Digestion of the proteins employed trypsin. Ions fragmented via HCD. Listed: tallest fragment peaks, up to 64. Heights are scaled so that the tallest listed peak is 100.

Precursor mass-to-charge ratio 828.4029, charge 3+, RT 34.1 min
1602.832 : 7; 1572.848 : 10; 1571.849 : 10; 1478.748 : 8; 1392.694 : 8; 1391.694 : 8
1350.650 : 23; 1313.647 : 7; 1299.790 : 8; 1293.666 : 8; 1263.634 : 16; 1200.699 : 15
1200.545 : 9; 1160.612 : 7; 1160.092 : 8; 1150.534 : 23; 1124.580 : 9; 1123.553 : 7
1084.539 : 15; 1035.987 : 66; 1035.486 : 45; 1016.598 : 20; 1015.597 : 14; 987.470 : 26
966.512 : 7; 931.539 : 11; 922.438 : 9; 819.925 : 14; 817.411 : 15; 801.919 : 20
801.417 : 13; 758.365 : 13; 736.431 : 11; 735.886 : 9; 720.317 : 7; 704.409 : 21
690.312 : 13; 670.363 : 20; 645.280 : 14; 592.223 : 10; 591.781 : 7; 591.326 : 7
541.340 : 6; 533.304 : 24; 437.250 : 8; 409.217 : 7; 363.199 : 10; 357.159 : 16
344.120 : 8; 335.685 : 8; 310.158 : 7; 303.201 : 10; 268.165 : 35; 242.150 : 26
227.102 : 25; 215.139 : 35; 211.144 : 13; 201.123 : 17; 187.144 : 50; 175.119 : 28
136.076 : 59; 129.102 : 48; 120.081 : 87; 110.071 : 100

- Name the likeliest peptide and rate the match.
  ATLQPEYSDKSLYTQLC[Carbamidomethyl]FYR
Confidence: 0.99

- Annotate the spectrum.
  {"imm F": 120.081, "imm Y": 136.076, "y1": 175.119, "b3-H2O": 268.165, "internal PEYSD": 592.223, "y4": 645.280, "internal PEYSDK": 720.317, "y5": 758.365, "y14++": 922.438, "y7": 987.470, "y16++": 1035.486, "y16++ isotope": 1035.987, "y8": 1150.534, "y10": 1350.650, "y11": 1478.748}

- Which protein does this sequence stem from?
  DNA polymerase alpha catalytic subunit (POLA1, P09884), residues 1377 to 1396.

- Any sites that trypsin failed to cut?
  The sequence shows 1: after K10.

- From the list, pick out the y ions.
  y1, y4, y5, y7, y8, y10, y11, y14 and y16.

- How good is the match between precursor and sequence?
  theoretical_mz=828.4019; error=+1.2 ppm.